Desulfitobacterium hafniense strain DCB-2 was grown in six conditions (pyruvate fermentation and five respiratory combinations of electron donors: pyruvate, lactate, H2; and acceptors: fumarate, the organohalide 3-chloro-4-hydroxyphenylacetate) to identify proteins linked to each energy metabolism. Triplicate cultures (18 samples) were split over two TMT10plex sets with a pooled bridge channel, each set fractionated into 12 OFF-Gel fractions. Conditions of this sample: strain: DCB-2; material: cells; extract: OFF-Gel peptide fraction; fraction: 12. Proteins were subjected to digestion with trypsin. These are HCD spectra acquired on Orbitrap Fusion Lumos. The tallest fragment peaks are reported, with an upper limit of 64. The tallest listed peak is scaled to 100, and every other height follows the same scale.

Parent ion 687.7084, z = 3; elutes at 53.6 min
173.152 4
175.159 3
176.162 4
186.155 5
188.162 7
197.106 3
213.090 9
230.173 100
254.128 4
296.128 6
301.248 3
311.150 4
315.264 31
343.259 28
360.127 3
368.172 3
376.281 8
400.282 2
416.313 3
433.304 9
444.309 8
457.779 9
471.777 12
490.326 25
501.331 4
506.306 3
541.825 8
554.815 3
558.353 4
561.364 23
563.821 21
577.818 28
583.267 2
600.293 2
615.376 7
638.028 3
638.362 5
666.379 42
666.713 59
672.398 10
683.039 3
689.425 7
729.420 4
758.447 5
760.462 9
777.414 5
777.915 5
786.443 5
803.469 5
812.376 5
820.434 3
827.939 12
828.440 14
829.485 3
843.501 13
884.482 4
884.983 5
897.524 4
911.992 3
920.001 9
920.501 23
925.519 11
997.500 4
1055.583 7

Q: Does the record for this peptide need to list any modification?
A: Affirmative: a TMT 6/10/11-plex tag on the N-terminus, oxidation on M12 and a TMT 6/10/11-plex tag on K18.

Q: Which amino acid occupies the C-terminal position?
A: Lysine, i.e. K.

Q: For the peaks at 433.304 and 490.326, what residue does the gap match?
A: The gap is 57.022, which matches glycine (G), residue mass 57.021.

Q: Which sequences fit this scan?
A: [TMT6plex]-ITGGGGGGRPDM[Oxidation]AQAGGK[TMT6plex]
Posterior probability: 99%
Runners-up: none

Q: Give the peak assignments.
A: 376.281 is y1 | 433.304 is y2 | 490.326 is y3 | 561.364 is y4 | 689.425 is y5 | 760.462 is y6 | 343.259 is b1 | 444.309 is b2 | 501.331 is b3 | 558.353 is b4 | 615.376 is b5 | 672.398 is b6 | 729.420 is b7 | 786.443 is b8 | 471.777 is b9++ | 577.818 is b11++ | 843.501 is y7-CH4SO | 1055.583 is y9-CH4SO | 925.519 is b9-NH3 | 315.264 is a1 | 416.313 is a2 | 758.447 is a8 | 666.379 is p-CH4SO+++ | 360.127 is int(PDM[Oxidation]) | 230.173 is tag ion | 666.713 is p-CH4SO+++ isotope

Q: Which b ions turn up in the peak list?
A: b1, b2, b3, b4, b5, b6, b7, b8, b9 and b11.

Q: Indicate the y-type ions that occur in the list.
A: y1, y2, y3, y4, y5 and y6.

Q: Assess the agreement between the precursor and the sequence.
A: Calculated m/z 687.7019 implies an error of +9.5 ppm.

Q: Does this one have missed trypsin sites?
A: Zero missed sites.